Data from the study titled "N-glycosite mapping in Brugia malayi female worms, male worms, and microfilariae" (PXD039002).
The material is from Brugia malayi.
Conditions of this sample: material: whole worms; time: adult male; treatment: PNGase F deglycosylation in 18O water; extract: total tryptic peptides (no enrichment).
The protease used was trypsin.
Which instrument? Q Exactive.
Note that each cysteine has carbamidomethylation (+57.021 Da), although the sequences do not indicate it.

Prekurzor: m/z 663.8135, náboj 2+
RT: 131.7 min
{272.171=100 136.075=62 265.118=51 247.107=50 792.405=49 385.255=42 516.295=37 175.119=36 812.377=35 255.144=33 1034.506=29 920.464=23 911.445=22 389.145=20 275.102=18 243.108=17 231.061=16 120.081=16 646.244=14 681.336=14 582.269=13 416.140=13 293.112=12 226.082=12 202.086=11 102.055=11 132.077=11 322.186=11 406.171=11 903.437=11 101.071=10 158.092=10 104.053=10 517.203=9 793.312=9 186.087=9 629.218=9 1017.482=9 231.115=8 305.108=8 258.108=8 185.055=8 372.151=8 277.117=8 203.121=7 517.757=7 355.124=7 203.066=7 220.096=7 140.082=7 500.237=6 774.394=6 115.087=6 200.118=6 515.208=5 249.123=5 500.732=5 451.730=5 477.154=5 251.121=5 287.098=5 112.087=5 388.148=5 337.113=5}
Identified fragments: [(175.119, "y1 +R"), (272.171, "y2 +P"), (385.255, "y3 +L"), (516.295, "y4 +M"), (792.405, "y6 +EF"), (920.464, "y7 +Q"), (1034.506, "y8 +N"), (517.757, "y8(2+)"), (293.112, "b2 +EY"), (158.092, "y1-17"), (255.144, "y2-17"), (774.394, "y6-18"), (903.437, "y7-17"), (451.730, "y7-18(2+)"), (1017.482, "y8-17"), (275.102, "b2-18"), (389.145, "b3-18"), (517.203, "b4-18"), (646.244, "b5-18"), (793.312, "b6-18"), (102.055, "a1"), (265.118, "a2"), (243.108, "int NQ"), (249.123, "int EF-28"), (258.108, "int QE"), (277.117, "int EF"), (372.151, "int NQE"), (406.171, "int YNQ"), (101.071, "Q immonium"), (104.053, "M immonium"), (112.087, "R-17 immonium"), (120.081, "F immonium"), (136.075, "Y immonium")]
Suggested sequence: EYNQEFMLPR
Match probability: 99%
Calculated mass: 1325.6074 Da
Share of listed intensity explained: 67%
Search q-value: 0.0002
Probable second peptide in the scan: DDGQVMVMEFR/2 at m/z 663.80, with b2 231.061, y2 322.186, b4 416.140, b5 515.208, y4 582.269, y5 681.336, y6 812.377, y7 911.445